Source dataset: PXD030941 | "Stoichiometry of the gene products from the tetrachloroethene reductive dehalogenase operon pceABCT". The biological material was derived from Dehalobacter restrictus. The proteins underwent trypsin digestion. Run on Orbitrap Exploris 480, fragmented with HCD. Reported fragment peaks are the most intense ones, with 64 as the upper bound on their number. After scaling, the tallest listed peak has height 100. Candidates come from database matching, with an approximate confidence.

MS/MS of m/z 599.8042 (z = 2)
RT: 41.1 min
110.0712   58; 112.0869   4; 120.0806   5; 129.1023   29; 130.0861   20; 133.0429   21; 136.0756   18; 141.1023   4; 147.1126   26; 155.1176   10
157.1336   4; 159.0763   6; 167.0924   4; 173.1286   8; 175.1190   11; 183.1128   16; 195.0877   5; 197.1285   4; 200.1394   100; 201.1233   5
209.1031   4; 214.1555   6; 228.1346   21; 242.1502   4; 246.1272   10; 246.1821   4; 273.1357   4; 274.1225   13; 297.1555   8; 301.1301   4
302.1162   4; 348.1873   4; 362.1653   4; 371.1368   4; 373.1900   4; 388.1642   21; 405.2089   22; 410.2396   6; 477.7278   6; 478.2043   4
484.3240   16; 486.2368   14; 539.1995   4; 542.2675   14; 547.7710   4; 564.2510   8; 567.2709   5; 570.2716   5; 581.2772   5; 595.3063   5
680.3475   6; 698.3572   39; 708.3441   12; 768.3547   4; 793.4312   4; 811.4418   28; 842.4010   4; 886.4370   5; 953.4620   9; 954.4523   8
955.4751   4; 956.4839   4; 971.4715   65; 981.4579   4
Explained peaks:
y1 +K 147.1126
y4 +GSG 348.1873
y5 +G 405.2089
y6 +H 542.2675
y8 +VG 698.3572
y9 +L 811.4418
y10 +C(cam) 971.4715
y10^2+ 486.2368
b2 +NI 228.1346
b3 +C(cam) 388.1642
y1-H2O 129.1023
y1-NH3 130.0861
y7-H2O 581.2772
y8-H2O 680.3475
y9-H2O 793.4312
y10-H2O 953.4620
y10-NH3 954.4523
y10-NH3^2+ 477.7278
b3-NH3 371.1368
a2 200.1394
GH-CO internal 167.0924
GH internal 195.0877
IC(cam)-CO internal 246.1272
IC(cam) internal 274.1225
C(cam)LV internal 373.1900
imm H 110.0712
imm C(cam) 133.0429
Leading candidate: NIC(cam)LVGHGGSGK
Estimated confidence: very strong, 99%
PTMs: carbamidomethylation on C3; Calculated monoisotopic mass: 1197.5924 Da; Cleavages seen: 7 of 11; Source protein: Elongation factor G (GQ588_08695, A0A857DHC2); Protein positions: 11-22; Protein's organism: Dehalobacter restrictus; Order not shown by the fragments: N1-I2, V5-G6, G9-G11